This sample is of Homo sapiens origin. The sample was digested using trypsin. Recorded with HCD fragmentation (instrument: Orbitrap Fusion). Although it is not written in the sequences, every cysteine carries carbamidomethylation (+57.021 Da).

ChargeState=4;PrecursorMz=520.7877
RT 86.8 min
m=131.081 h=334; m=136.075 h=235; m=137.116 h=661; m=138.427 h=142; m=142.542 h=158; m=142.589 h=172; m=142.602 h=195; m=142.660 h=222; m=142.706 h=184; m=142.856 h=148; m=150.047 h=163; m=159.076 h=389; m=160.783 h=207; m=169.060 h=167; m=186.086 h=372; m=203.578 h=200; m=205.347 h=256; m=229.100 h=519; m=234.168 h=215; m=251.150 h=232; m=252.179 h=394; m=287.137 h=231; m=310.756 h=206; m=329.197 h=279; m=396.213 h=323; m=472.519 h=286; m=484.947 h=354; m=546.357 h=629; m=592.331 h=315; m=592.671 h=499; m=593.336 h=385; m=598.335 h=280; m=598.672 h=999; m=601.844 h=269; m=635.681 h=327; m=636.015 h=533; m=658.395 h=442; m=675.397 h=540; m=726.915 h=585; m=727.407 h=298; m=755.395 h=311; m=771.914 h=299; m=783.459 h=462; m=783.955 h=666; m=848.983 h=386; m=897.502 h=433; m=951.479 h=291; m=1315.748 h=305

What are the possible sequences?
TGQPMIHIYLDK(+8)ETGK(+8)PK(+8) (confidence 0.99)

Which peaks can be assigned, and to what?
131.081 a2 | 136.075 Imm-Y | 137.116 y1-H2O | 159.076 b2 | 186.086 int(GQ) | 229.100 int(PM) | 234.168 y2-H2O | 251.150 int(IH) | 252.179 y2 | 287.137 b3 | 329.197 y6-H2O++ | 484.947 y12+++ | 546.357 y5 | 592.331 int(PMIHI) | 593.336 y10-NH3++ | 598.672 y15+++ | 601.844 y10++ | 658.395 y11++ | 675.397 y6 | 726.915 y12++ | 783.459 y13++ | 783.955 y13++ isotope | 848.983 y14++ | 897.502 y15++ | 1315.748 y11

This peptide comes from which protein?
RNA-binding protein EWS (EWSR1, Q01844), residues 393 to 410.

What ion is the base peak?
The peak at m/z 598.672 is the ion y15+++, which here means the last 15 residues (PMIHIYLDKETGKPK), charge 3+.

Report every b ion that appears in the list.
b2 and b3.